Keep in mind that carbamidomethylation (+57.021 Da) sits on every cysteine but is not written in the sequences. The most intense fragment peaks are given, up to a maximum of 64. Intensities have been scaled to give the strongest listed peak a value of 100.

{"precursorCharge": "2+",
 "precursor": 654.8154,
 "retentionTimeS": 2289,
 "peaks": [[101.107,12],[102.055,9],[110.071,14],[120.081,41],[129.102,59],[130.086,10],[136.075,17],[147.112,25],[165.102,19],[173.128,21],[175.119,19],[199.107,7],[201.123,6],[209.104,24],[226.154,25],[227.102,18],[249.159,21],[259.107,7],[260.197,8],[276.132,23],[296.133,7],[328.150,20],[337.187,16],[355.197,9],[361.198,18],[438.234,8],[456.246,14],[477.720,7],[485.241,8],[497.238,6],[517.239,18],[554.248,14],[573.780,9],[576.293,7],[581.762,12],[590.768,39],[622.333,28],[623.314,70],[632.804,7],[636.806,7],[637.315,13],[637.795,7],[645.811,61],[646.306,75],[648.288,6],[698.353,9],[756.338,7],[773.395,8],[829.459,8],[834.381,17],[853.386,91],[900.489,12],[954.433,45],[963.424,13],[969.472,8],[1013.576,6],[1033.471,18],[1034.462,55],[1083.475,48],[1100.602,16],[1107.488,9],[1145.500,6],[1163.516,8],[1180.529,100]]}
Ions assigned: 1180.53 is y10, 853.39 is y7, 646.31 is p-17(2+), 645.81 is p-18(2+), 1083.48 is y9, 954.43 is y8, 590.77 is y10(2+), 226.15 is b2, 328.15 is internal PET, 175.12 is y1, 227.10 is internal PE, 136.08 is immonium Y, 337.19 is b3-18, 456.25 is b4, 101.11 is a1, 581.76 is y10-18(2+), 355.20 is b3, 102.06 is immonium E, 438.23 is b4-18, 477.72 is y8(2+), 199.11 is internal TP, 756.34 is y6
Interpretation: KPETPAMYSER (almost certain, 99%)
Calculated monoisotopic mass: 1307.6180 Da; Explained intensity: 49%; Cleavages seen: 6 of 10; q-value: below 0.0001; Measured neutral mass: 1307.616 Da; Order not fixed by the main ion series: A6-E10

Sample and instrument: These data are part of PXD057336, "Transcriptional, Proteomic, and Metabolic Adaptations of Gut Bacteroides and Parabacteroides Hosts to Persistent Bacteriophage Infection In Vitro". Proteins were digested with trypsin. Measured on Orbitrap Exploris 480 (HCD).